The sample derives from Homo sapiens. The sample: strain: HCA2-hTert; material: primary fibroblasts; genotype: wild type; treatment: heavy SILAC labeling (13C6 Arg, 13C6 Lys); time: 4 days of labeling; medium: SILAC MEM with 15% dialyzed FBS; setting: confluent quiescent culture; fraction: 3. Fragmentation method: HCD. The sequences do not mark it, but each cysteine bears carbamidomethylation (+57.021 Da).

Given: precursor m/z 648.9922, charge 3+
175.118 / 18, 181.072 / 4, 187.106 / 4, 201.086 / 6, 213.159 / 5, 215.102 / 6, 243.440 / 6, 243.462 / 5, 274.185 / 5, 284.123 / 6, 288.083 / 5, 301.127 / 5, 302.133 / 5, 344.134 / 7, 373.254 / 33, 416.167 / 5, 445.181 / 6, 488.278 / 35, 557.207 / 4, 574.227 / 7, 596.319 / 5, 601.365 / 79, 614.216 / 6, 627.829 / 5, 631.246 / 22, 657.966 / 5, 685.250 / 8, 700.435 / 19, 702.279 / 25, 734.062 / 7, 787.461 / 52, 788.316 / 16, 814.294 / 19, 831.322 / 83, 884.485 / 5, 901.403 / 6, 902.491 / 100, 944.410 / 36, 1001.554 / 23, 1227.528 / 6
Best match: [Carbamyl]-HYTEGAELVDSVLDVVR
ID confidence: 99%
PTMs: carbamylation on the N-terminus | Chemical formula: C84H133N23O30 | Calculated mass: 1943.9589 Da | Share of listed intensity explained: 86% | Bonds covered: 16 of 16 | Measured neutral mass: 1943.955 Da | Stretches of unproven order: none
Annotation:
175.118 / 18 = y1, 181.072 / 4 = b1, 187.106 / 4 = int. SV, 201.086 / 6 = int. AE, 213.159 / 5 = int. LV, 215.102 / 6 = int. VD, 243.440 / 6 = ?, 243.462 / 5 = ?, 274.185 / 5 = y2, 284.123 / 6 = int. VDS-H2O, 288.083 / 5 = ?, 301.127 / 5 = ?, 302.133 / 5 = int. VDS, 344.134 / 7 = b2, 373.254 / 33 = y3, 416.167 / 5 = b7(2+), 445.181 / 6 = b3, 488.278 / 35 = y4, 557.207 / 4 = ?, 574.227 / 7 = b4, 596.319 / 5 = ?, 601.365 / 79 = y5, 614.216 / 6 = ?, 627.829 / 5 = ?, 631.246 / 22 = b5, 657.966 / 5 = ?, 685.250 / 8 = ?, 700.435 / 19 = y6, 702.279 / 25 = b6, 734.062 / 7 = ?, 787.461 / 52 = y7, 788.316 / 16 = ?, 814.294 / 19 = ?, 831.322 / 83 = b7, 884.485 / 5 = y8-H2O, 901.403 / 6 = ?, 902.491 / 100 = y8, 944.410 / 36 = b8, 1001.554 / 23 = y9, 1227.528 / 6 = b11-H2O